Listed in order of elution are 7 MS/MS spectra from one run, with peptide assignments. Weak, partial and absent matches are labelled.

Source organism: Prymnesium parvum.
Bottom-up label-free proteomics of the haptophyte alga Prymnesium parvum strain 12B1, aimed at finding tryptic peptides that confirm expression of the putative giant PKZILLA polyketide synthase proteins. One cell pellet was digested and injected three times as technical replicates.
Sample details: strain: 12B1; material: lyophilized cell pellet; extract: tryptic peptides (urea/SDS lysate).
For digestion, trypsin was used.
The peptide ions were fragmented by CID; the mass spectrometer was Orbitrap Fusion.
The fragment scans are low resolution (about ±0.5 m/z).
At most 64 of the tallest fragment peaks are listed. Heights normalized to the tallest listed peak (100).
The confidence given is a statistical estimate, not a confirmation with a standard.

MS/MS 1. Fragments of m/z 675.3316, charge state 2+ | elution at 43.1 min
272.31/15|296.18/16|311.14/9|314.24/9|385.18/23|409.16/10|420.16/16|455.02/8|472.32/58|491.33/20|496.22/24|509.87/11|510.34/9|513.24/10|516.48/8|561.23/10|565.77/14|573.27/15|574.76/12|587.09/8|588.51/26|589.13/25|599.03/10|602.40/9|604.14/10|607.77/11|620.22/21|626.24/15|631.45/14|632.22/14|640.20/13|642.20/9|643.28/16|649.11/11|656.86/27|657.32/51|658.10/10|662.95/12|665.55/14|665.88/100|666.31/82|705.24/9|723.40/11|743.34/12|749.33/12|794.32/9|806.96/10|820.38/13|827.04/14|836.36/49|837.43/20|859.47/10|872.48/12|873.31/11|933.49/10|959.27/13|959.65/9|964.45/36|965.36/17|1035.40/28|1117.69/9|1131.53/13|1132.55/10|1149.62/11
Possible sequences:
* LSLAQSEEASDAK via the M+1 peak, confident, 99%
Calculated monoisotopic mass: 1347.6518 Da
Explained intensity: 38%
Cleavages seen: 9 of 12
Fragment annotation:
272.31/15 "n/a"|296.18/16 "b3-H2O"|311.14/9 "n/a"|314.24/9 "b3"|385.18/23 "b4"|409.16/10 "n/a"|420.16/16 "y4"|455.02/8 "n/a"|472.32/58 "n/a"|491.33/20 "y5"|496.22/24 "b5-NH3"|509.87/11 "n/a"|510.34/9 "n/a"|513.24/10 "b5"|516.48/8 "n/a"|561.23/10 "n/a"|565.77/14 "n/a"|573.27/15 "n/a"|574.76/12 "y11(2+)"|587.09/8 "n/a"|588.51/26 "n/a"|589.13/25 "n/a"|599.03/10 "n/a"|602.40/9 "n/a"|604.14/10 "n/a"|607.77/11 "n/a"|620.22/21 "y6"|626.24/15 "n/a"|631.45/14 "n/a"|632.22/14 "n/a"|640.20/13 "n/a"|642.20/9 "n/a"|643.28/16 "n/a"|649.11/11 "n/a"|656.86/27 "n/a"|657.32/51 "n/a"|658.10/10 "n/a"|662.95/12 "n/a"|665.55/14 "n/a"|665.88/100 "parent-H2O(2+)"|666.31/82 "n/a"|705.24/9 "n/a"|723.40/11 "n/a"|743.34/12 "n/a"|749.33/12 "y7"|794.32/9 "n/a"|806.96/10 "n/a"|820.38/13 "n/a"|827.04/14 "n/a"|836.36/49 "y8"|837.43/20 "y8 isotope"|859.47/10 "n/a"|872.48/12 "n/a"|873.31/11 "n/a"|933.49/10 "n/a"|959.27/13 "n/a"|959.65/9 "n/a"|964.45/36 "y9"|965.36/17 "y9 isotope"|1035.40/28 "y10"|1117.69/9 "n/a"|1131.53/13 "b11"|1132.55/10 "b11 isotope"|1149.62/11 "n/a"

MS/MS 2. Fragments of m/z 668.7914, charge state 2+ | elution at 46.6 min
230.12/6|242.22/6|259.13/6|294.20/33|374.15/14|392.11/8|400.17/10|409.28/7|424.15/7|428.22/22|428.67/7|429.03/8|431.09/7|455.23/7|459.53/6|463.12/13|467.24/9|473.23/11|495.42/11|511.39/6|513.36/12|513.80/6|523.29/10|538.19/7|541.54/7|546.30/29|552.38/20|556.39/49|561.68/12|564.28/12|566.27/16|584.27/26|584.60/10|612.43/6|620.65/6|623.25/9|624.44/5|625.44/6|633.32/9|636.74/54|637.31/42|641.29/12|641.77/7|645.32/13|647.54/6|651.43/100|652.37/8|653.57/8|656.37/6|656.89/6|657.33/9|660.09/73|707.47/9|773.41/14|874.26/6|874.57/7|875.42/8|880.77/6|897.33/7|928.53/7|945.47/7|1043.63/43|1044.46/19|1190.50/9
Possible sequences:
* [Formyl]-FTDATVQHDM[Oxidation]K, probable, 85%
* something else, unlikely, 15%
Calculated monoisotopic mass: 1335.5765 Da
Explained intensity: 35%
Cleavages seen: 7 of 10
Fragment annotation:
230.12/6 "n/a"|242.22/6 "n/a"|259.13/6 "b2-H2O"|294.20/33 "y2"|374.15/14 "b3-H2O"|392.11/8 "b3"|400.17/10 "n/a"|409.28/7 "y3"|424.15/7 "n/a"|428.22/22 "n/a"|428.67/7 "n/a"|429.03/8 "n/a"|431.09/7 "n/a"|455.23/7 "n/a"|459.53/6 "n/a"|463.12/13 "b4"|467.24/9 "n/a"|473.23/11 "y8(2+)"|495.42/11 "n/a"|511.39/6 "n/a"|513.36/12 "n/a"|513.80/6 "n/a"|523.29/10 "n/a"|538.19/7 "n/a"|541.54/7 "n/a"|546.30/29 "y4"|552.38/20 "n/a"|556.39/49 "n/a"|561.68/12 "n/a"|564.28/12 "b5"|566.27/16 "n/a"|584.27/26 "n/a"|584.60/10 "n/a"|612.43/6 "n/a"|620.65/6 "n/a"|623.25/9 "n/a"|624.44/5 "n/a"|625.44/6 "n/a"|633.32/9 "n/a"|636.74/54 "n/a"|637.31/42 "n/a"|641.29/12 "n/a"|641.77/7 "n/a"|645.32/13 "b6-H2O"|647.54/6 "n/a"|651.43/100 "n/a"|652.37/8 "n/a"|653.57/8 "n/a"|656.37/6 "y5-H2O"|656.89/6 "n/a"|657.33/9 "y5-NH3"|660.09/73 "parent-H2O(2+)"|707.47/9 "n/a"|773.41/14 "y6"|874.26/6 "n/a"|874.57/7 "y7"|875.42/8 "n/a"|880.77/6 "n/a"|897.33/7 "n/a"|928.53/7 "n/a"|945.47/7 "y8"|1043.63/43 "b9"|1044.46/19 "b9 isotope"|1190.50/9 "b10"

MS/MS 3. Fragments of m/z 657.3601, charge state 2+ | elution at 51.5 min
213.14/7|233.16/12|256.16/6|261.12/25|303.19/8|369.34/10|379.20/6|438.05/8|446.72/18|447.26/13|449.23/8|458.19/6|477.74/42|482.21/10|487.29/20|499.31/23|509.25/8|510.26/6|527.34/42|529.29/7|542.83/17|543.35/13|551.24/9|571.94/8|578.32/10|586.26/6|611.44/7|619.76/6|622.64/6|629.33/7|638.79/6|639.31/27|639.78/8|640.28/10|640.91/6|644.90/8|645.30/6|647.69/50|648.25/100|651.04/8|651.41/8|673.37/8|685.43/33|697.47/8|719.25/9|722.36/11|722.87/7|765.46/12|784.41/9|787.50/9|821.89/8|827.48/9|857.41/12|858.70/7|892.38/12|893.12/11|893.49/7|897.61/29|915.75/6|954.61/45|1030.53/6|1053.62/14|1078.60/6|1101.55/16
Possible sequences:
* LVAN[Deamidated]GANSVALQR, confident, 98%
Calculated monoisotopic mass: 1312.7099 Da
Explained intensity: 32%
Cleavages seen: 8 of 12
Fragment annotation:
213.14/7 "b2"|233.16/12 "n/a"|256.16/6 "a3"|261.12/25 "n/a"|303.19/8 "y2"|369.34/10 "n/a"|379.20/6 "n/a"|438.05/8 "b5-H2O"|446.72/18 "n/a"|447.26/13 "n/a"|449.23/8 "n/a"|458.19/6 "y9(2+)"|477.74/42 "n/a"|482.21/10 "n/a"|487.29/20 "y4"|499.31/23 "a6"|509.25/8 "b6-H2O"|510.26/6 "n/a"|527.34/42 "b6"|529.29/7 "n/a"|542.83/17 "n/a"|543.35/13 "n/a"|551.24/9 "y11(2+)"|571.94/8 "n/a"|578.32/10 "n/a"|586.26/6 "y5"|611.44/7 "n/a"|619.76/6 "n/a"|622.64/6 "n/a"|629.33/7 "n/a"|638.79/6 "n/a"|639.31/27 "n/a"|639.78/8 "n/a"|640.28/10 "n/a"|640.91/6 "n/a"|644.90/8 "n/a"|645.30/6 "n/a"|647.69/50 "n/a"|648.25/100 "parent-H2O(2+)"|651.04/8 "n/a"|651.41/8 "n/a"|673.37/8 "y6"|685.43/33 "n/a"|697.47/8 "n/a"|719.25/9 "n/a"|722.36/11 "n/a"|722.87/7 "n/a"|765.46/12 "n/a"|784.41/9 "n/a"|787.50/9 "y7"|821.89/8 "n/a"|827.48/9 "b9"|857.41/12 "n/a"|858.70/7 "n/a"|892.38/12 "n/a"|893.12/11 "n/a"|893.49/7 "n/a"|897.61/29 "n/a"|915.75/6 "n/a"|954.61/45 "n/a"|1030.53/6 "y10"|1053.62/14 "n/a"|1078.60/6 "n/a"|1101.55/16 "y11"

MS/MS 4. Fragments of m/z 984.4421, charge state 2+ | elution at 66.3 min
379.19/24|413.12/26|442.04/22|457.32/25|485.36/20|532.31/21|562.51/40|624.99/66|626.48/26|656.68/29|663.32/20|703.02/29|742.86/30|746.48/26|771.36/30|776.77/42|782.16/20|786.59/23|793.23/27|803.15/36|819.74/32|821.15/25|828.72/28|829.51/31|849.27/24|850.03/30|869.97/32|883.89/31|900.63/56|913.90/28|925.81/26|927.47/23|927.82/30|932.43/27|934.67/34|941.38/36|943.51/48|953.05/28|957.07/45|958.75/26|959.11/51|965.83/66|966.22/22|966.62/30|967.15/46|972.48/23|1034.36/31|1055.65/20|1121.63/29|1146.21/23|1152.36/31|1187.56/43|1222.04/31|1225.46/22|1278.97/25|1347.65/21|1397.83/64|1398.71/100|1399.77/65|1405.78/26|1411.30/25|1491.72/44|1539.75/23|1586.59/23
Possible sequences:
* EILEAASTAM[Oxidation]DQEMQQR via the M+1 peak, possible, 40%
* something else, possible, 60%
Fragment annotation:
379.19/24 "n/a"|413.12/26 "n/a"|442.04/22 "n/a"|457.32/25 "a4"|485.36/20 "b4"|532.31/21 "n/a"|562.51/40 "y4"|624.99/66 "n/a"|626.48/26 "n/a"|656.68/29 "n/a"|663.32/20 "n/a"|703.02/29 "n/a"|742.86/30 "n/a"|746.48/26 "n/a"|771.36/30 "n/a"|776.77/42 "n/a"|782.16/20 "n/a"|786.59/23 "n/a"|793.23/27 "n/a"|803.15/36 "n/a"|819.74/32 "y6"|821.15/25 "n/a"|828.72/28 "n/a"|829.51/31 "n/a"|849.27/24 "n/a"|850.03/30 "n/a"|869.97/32 "n/a"|883.89/31 "n/a"|900.63/56 "n/a"|913.90/28 "n/a"|925.81/26 "n/a"|927.47/23 "n/a"|927.82/30 "n/a"|932.43/27 "n/a"|934.67/34 "y7"|941.38/36 "n/a"|943.51/48 "n/a"|953.05/28 "n/a"|957.07/45 "n/a"|958.75/26 "n/a"|959.11/51 "n/a"|965.83/66 "n/a"|966.22/22 "n/a"|966.62/30 "n/a"|967.15/46 "n/a"|972.48/23 "n/a"|1034.36/31 "n/a"|1055.65/20 "n/a"|1121.63/29 "n/a"|1146.21/23 "n/a"|1152.36/31 "n/a"|1187.56/43 "n/a"|1222.04/31 "n/a"|1225.46/22 "n/a"|1278.97/25 "n/a"|1347.65/21 "n/a"|1397.83/64 "n/a"|1398.71/100 "n/a"|1399.77/65 "n/a"|1405.78/26 "b13"|1411.30/25 "n/a"|1491.72/44 "n/a"|1539.75/23 "n/a"|1586.59/23 "n/a"

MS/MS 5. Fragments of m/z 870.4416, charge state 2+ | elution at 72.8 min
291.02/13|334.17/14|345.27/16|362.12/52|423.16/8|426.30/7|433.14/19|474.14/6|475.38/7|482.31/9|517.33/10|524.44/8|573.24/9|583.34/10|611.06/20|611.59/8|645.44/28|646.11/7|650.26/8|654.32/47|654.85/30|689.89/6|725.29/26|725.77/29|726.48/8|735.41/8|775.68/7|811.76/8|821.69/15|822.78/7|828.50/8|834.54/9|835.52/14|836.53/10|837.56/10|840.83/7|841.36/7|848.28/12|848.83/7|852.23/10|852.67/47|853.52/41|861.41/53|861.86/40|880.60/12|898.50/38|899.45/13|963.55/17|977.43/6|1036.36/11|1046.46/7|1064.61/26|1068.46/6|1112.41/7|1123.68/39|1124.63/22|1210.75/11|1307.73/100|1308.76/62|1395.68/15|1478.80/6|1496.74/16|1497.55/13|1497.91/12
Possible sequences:
* [Formyl]-FDAAPSPKPEVVETPK, likely, 80%
* something else, unlikely, 20%
Fragment annotation:
291.02/13 "b2"|334.17/14 "a3"|345.27/16 "y3"|362.12/52 "b3"|423.16/8 "n/a"|426.30/7 "n/a"|433.14/19 "b4"|474.14/6 "y4"|475.38/7 "n/a"|482.31/9 "n/a"|517.33/10 "n/a"|524.44/8 "n/a"|573.24/9 "y5"|583.34/10 "n/a"|611.06/20 "n/a"|611.59/8 "n/a"|645.44/28 "y12-H2O(2+)"|646.11/7 "n/a"|650.26/8 "n/a"|654.32/47 "y12(2+)"|654.85/30 "n/a"|689.89/6 "n/a"|725.29/26 "n/a"|725.77/29 "n/a"|726.48/8 "n/a"|735.41/8 "n/a"|775.68/7 "n/a"|811.76/8 "n/a"|821.69/15 "n/a"|822.78/7 "n/a"|828.50/8 "n/a"|834.54/9 "n/a"|835.52/14 "n/a"|836.53/10 "n/a"|837.56/10 "n/a"|840.83/7 "n/a"|841.36/7 "n/a"|848.28/12 "n/a"|848.83/7 "n/a"|852.23/10 "n/a"|852.67/47 "n/a"|853.52/41 "n/a"|861.41/53 "parent-H2O(2+)"|861.86/40 "n/a"|880.60/12 "n/a"|898.50/38 "y8"|899.45/13 "y8 isotope"|963.55/17 "n/a"|977.43/6 "n/a"|1036.36/11 "n/a"|1046.46/7 "n/a"|1064.61/26 "n/a"|1068.46/6 "b10"|1112.41/7 "n/a"|1123.68/39 "y10"|1124.63/22 "y10 isotope"|1210.75/11 "y11"|1307.73/100 "y12"|1308.76/62 "y12 isotope"|1395.68/15 "b13"|1478.80/6 "b14-H2O"|1496.74/16 "b14"|1497.55/13 "b14 isotope"|1497.91/12 "n/a"

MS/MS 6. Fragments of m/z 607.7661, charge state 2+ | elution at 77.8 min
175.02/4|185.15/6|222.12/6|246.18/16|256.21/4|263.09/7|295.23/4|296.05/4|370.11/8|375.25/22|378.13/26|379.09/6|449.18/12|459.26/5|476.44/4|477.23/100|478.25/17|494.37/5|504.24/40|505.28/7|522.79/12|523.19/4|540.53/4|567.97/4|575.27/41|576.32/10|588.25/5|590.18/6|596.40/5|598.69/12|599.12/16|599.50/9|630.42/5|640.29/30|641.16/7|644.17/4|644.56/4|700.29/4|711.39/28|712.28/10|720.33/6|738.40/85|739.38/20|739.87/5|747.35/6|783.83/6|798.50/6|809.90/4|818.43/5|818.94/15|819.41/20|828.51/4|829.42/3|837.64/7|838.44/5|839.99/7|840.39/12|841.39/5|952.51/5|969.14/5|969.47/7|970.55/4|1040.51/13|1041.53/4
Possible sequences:
* [Formyl]-AYDVYAEEAR, probable, 90%
Calculated monoisotopic mass: 1213.5251 Da
Explained intensity: 75%
Cleavages seen: 8 of 9
Fragment annotation:
175.02/4 "y1"|185.15/6 "n/a"|222.12/6 "n/a"|246.18/16 "y2"|256.21/4 "n/a"|263.09/7 "b2"|295.23/4 "n/a"|296.05/4 "n/a"|370.11/8 "n/a"|375.25/22 "y3"|378.13/26 "b3"|379.09/6 "b3 isotope"|449.18/12 "a4"|459.26/5 "b4-H2O"|476.44/4 "n/a"|477.23/100 "b4"|478.25/17 "b4 isotope"|494.37/5 "n/a"|504.24/40 "y4"|505.28/7 "y4 isotope"|522.79/12 "n/a"|523.19/4 "n/a"|540.53/4 "n/a"|567.97/4 "n/a"|575.27/41 "y5"|576.32/10 "y5 isotope"|588.25/5 "n/a"|590.18/6 "n/a"|596.40/5 "n/a"|598.69/12 "n/a"|599.12/16 "parent-H2O(2+)"|599.50/9 "n/a"|630.42/5 "n/a"|640.29/30 "b5"|641.16/7 "b5 isotope"|644.17/4 "n/a"|644.56/4 "n/a"|700.29/4 "n/a"|711.39/28 "b6"|712.28/10 "b6 isotope"|720.33/6 "y6-H2O"|738.40/85 "y6"|739.38/20 "y6 isotope"|739.87/5 "n/a"|747.35/6 "n/a"|783.83/6 "n/a"|798.50/6 "n/a"|809.90/4 "n/a"|818.43/5 "n/a"|818.94/15 "n/a"|819.41/20 "y7-H2O"|828.51/4 "n/a"|829.42/3 "n/a"|837.64/7 "n/a"|838.44/5 "n/a"|839.99/7 "n/a"|840.39/12 "b7"|841.39/5 "b7 isotope"|952.51/5 "y8"|969.14/5 "n/a"|969.47/7 "b8"|970.55/4 "b8 isotope"|1040.51/13 "b9"|1041.53/4 "b9 isotope"

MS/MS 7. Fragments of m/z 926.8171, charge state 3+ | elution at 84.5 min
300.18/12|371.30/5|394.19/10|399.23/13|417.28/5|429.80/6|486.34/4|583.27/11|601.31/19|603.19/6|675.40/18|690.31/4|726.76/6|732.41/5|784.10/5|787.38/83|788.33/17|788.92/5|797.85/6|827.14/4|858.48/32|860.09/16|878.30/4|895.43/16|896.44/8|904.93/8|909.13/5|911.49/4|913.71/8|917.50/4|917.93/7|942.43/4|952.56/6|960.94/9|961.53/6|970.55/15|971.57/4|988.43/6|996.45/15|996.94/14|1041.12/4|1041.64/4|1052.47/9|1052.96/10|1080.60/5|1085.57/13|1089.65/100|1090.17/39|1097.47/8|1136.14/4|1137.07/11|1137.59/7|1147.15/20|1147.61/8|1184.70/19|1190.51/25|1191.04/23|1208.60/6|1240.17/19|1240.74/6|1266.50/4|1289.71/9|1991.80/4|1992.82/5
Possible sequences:
* SIVVSDPPAENDRTIVDGPDGAIIVTK, probable, 90%
Calculated monoisotopic mass: 2777.4447 Da
Explained intensity: 48%
Cleavages seen: 10 of 26
Fragment annotation:
300.18/12 "b3"|371.30/5 "a4"|394.19/10 "n/a"|399.23/13 "b4"|417.28/5 "n/a"|429.80/6 "n/a"|486.34/4 "b5"|583.27/11 "b6-H2O"|601.31/19 "b6"|603.19/6 "n/a"|675.40/18 "n/a"|690.31/4 "n/a"|726.76/6 "y21(3+)"|732.41/5 "b14-H2O(2+)"|784.10/5 "n/a"|787.38/83 "n/a"|788.33/17 "n/a"|788.92/5 "b15-H2O(2+)"|797.85/6 "b15(2+)"|827.14/4 "n/a"|858.48/32 "n/a"|860.09/16 "y25(3+)"|878.30/4 "n/a"|895.43/16 "y9-H2O"|896.44/8 "y9-H2O isotope"|904.93/8 "b17(2+)"|909.13/5 "n/a"|911.49/4 "n/a"|913.71/8 "y9"|917.50/4 "n/a"|917.93/7 "n/a"|942.43/4 "n/a"|952.56/6 "y10-H2O"|960.94/9 "n/a"|961.53/6 "n/a"|970.55/15 "y10"|971.57/4 "y10 isotope"|988.43/6 "n/a"|996.45/15 "n/a"|996.94/14 "n/a"|1041.12/4 "y20(2+)"|1041.64/4 "n/a"|1052.47/9 "n/a"|1052.96/10 "n/a"|1080.60/5 "y21-H2O(2+)"|1085.57/13 "y11"|1089.65/100 "y21(2+)"|1090.17/39 "n/a"|1097.47/8 "n/a"|1136.14/4 "n/a"|1137.07/11 "n/a"|1137.59/7 "n/a"|1147.15/20 "y22(2+)"|1147.61/8 "n/a"|1184.70/19 "y12"|1190.51/25 "y23(2+)"|1191.04/23 "n/a"|1208.60/6 "n/a"|1240.17/19 "y24(2+)"|1240.74/6 "n/a"|1266.50/4 "n/a"|1289.71/9 "y25(2+)"|1991.80/4 "n/a"|1992.82/5 "n/a"